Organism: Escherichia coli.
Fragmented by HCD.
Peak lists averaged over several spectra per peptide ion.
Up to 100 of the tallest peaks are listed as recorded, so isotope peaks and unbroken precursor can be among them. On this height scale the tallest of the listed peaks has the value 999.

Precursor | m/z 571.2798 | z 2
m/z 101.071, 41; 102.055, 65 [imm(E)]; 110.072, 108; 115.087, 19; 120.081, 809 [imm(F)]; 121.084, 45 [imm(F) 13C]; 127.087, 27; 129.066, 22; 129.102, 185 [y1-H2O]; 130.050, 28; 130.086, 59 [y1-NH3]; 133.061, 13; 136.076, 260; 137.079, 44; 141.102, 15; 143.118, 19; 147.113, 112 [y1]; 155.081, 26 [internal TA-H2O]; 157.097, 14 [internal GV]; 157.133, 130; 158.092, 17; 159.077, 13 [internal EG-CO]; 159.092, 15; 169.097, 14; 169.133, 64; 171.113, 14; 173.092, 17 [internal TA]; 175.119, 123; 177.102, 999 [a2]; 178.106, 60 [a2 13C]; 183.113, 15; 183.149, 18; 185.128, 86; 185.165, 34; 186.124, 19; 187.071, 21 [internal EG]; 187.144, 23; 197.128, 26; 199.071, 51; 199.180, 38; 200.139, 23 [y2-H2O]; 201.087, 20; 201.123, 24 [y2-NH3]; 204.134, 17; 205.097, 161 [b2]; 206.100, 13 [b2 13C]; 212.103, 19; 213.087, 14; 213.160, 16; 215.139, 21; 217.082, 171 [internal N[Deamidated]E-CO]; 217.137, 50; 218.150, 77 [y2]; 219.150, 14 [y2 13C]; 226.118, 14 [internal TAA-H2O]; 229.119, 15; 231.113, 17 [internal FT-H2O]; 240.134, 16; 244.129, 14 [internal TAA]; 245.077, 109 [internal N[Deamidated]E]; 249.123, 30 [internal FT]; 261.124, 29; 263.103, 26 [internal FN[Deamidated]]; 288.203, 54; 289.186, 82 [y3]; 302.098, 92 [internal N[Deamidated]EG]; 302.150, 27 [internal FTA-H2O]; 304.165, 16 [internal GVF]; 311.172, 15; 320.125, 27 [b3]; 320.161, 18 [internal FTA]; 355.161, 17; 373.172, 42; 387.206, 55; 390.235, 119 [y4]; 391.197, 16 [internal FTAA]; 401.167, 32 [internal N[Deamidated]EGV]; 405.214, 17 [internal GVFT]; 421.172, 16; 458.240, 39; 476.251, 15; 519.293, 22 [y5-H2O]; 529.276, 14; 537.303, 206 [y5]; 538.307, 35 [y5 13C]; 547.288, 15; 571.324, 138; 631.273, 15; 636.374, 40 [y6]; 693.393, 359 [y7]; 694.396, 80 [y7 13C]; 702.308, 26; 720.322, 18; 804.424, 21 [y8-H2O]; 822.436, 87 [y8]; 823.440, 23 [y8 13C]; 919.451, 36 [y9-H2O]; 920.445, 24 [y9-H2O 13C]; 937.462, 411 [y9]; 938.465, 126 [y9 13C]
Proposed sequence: GFN[Deamidated]EGVFTAAK, 99%
Modifications: deamidation on N3
Share of listed intensity explained: 72%
Bonds covered: 9 of 10
Species: Escherichia coli
Order taken from the database: G1-F2